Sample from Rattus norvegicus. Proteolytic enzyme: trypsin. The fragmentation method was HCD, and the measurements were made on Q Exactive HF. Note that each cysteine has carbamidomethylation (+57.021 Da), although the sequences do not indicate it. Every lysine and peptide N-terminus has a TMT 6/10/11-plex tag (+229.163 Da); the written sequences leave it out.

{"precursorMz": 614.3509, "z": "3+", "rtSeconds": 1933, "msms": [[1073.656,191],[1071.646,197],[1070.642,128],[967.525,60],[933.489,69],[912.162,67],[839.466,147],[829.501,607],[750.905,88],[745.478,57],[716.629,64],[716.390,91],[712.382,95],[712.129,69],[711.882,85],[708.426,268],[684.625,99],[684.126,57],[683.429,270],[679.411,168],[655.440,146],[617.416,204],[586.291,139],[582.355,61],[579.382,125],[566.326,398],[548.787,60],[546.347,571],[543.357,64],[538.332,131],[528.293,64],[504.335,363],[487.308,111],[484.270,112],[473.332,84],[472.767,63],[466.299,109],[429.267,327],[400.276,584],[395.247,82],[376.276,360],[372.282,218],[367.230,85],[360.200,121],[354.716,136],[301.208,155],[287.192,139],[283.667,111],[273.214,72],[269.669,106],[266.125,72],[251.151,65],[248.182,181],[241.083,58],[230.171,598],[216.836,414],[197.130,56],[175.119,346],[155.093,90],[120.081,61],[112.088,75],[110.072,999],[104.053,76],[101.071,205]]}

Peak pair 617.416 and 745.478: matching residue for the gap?
Gap: 128.062 | Match: glutamine (Q) | Residue mass: 128.059

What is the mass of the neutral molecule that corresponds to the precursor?
1840.031 Da; that is (m/z − 1.00728) times 3.

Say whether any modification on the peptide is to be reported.
Modifications to report: none.

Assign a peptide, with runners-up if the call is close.
HVLEMQEQLQK
Est. probability: 99%
Other possibilities: nothing close

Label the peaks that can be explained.
101.071: immonium Q | 104.053: immonium M | 110.072: immonium H | 230.171: whole tag | 354.716: b4²⁺ | 367.230: b1 | 376.276: y1 | 466.299: b2 | 484.270: b6²⁺ | 487.308: y2-NH3 | 504.335: y2 | 548.787: b7²⁺ | 579.382: b3 | 617.416: y3 | 708.426: b4 | 745.478: y4 | 839.466: b5 | 967.525: b6

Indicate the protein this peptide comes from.
V-type proton ATPase subunit a (Atp6v0a2, Q2I6B1), residues 93 to 103; the same sequence is also encoded elsewhere (other genes: 1).

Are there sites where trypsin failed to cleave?
No site was missed.

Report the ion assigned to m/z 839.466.
The m/z 839.466 peak is b5, meaning the first 5 residues (HVLEM), charge 1+.